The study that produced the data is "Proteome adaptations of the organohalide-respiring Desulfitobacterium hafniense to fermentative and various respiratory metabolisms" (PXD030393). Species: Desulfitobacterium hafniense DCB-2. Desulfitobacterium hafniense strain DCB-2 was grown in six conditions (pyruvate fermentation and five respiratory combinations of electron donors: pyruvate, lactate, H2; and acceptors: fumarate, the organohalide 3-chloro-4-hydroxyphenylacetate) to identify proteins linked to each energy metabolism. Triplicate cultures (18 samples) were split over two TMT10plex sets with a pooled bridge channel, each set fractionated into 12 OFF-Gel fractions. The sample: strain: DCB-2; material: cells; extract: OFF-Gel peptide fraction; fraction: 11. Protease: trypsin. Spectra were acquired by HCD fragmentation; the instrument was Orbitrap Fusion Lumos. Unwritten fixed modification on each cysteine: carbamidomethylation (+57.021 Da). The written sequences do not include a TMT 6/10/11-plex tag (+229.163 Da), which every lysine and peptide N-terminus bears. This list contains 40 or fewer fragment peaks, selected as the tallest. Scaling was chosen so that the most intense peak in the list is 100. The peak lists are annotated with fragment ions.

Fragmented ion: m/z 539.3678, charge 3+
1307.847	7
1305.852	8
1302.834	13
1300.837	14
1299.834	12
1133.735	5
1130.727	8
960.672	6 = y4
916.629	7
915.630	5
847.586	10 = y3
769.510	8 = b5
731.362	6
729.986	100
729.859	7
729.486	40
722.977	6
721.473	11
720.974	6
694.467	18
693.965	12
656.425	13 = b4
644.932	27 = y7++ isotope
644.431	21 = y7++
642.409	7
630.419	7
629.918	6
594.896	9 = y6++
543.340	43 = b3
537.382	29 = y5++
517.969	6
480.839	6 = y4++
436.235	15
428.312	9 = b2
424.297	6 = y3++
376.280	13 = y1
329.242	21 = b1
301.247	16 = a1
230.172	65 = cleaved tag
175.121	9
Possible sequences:
1) VVDIINKK (high, 99%)
Chemical formula: C66[13C]12H137N14[15N]3O18
Error: +10.8 ppm
Matched intensity: 47%
Bonds covered: 6 of 7
Protein: Pyrimidine-nucleoside phosphorylase (Dhaf_3447, B8FPN3)
Residues: 3-10
Species: Desulfitobacterium hafniense